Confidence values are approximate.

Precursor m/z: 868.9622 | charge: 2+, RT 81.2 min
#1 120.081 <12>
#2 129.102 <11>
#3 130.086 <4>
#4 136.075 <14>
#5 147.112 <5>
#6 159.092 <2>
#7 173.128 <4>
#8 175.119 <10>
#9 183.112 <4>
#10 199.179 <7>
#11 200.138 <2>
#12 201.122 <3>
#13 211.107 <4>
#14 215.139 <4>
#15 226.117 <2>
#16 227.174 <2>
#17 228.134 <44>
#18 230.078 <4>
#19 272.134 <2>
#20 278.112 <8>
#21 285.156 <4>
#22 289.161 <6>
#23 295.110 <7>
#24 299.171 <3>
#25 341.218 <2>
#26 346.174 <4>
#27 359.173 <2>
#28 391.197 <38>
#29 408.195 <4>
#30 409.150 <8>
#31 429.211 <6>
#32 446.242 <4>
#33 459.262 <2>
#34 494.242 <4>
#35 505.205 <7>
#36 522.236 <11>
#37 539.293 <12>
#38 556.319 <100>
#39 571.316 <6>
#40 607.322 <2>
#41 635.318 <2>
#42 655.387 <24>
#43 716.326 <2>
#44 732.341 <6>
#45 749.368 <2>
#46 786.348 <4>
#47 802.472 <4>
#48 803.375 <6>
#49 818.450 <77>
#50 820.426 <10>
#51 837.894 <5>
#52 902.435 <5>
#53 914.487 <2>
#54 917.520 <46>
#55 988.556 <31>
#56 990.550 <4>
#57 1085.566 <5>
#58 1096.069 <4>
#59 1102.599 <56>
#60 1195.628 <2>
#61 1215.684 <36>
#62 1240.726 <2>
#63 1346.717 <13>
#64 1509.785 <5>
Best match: LNYMLNAVYVPGINR, 99%
PTMs: none
Elemental formula: C79H125N21O21S
Theoretical neutral mass: 1735.9080 Da
Bonds covered: 12 of 14
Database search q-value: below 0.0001
Source protein: Peptidase A1 domain-containing protein (100116333, A0A7M7G666)
Residues: 290-304
Order taken from the database: L1-N2, G12-I13
Peak assignments:
imm(Y) 136.075
y1 175.119
a2 200.138
b2-NH3 211.107
b2 228.134
y2-NH3 272.134
int NY 278.112
int NAV 285.156
y2 289.161
int YM 295.110
int LNA 299.171
int MLN 359.173
b3 391.197
int YML 408.195
int NYM 409.150
y4 459.262
a4 494.242
b4-NH3 505.205
b4 522.236
y5-NH3 539.293
y5 556.319
a5 607.322
b5 635.318
y6 655.387
b6-NH3 732.341
b6 749.368
b7-NH3 803.375
y7 818.450
b8-NH3 902.435
y8 917.520
y9 988.556
y10-NH3 1085.566
y10 1102.599
y11 1215.684
y12 1346.717
y13 1509.785

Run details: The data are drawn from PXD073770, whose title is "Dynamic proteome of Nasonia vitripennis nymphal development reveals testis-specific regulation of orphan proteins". Taxonomy: Nasonia vitripennis. Proteolysis: trypsin. Data were collected on Q Exactive HF.